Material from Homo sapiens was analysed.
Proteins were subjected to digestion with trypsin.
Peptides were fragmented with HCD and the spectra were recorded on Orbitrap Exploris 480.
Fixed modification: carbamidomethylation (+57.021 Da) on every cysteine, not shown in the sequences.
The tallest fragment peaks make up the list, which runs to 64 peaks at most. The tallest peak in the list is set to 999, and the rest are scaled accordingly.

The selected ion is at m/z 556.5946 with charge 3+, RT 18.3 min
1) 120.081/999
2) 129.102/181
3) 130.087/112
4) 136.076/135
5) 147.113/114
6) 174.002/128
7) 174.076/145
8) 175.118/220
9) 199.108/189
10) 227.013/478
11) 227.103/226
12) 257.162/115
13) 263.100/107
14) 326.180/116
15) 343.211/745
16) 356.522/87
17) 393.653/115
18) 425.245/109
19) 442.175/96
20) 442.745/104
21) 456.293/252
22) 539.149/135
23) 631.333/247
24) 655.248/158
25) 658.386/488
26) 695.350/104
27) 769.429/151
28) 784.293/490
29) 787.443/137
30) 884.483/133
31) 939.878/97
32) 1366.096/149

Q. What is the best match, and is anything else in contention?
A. CEEHVEPETTLPAR
Chance of being right: 0.99

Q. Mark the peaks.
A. 175.12 (y1 +R), 343.21 (y3 +PA), 456.29 (y4 +L), 658.39 (y6 +TT), 884.48 (y8 +PE), 442.75 (y8^2), 655.25 (b5), 784.29 (b6 +E), 326.18 (y3-17), 769.43 (y7-18), 199.11 (int(EP-28)), 227.10 (int(EP))

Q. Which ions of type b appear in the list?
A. b5 and b6.

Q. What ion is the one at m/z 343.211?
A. What appears at m/z 343.211 is y3, namely the last 3 residues (PAR), charge 1+.

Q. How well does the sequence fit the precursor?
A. The expected m/z is 556.5946, making the error -0.1 ppm.

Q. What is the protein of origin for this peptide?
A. Lysine-rich nucleolar protein 1 (KNOP1, Q1ED39), residues 78 to 91.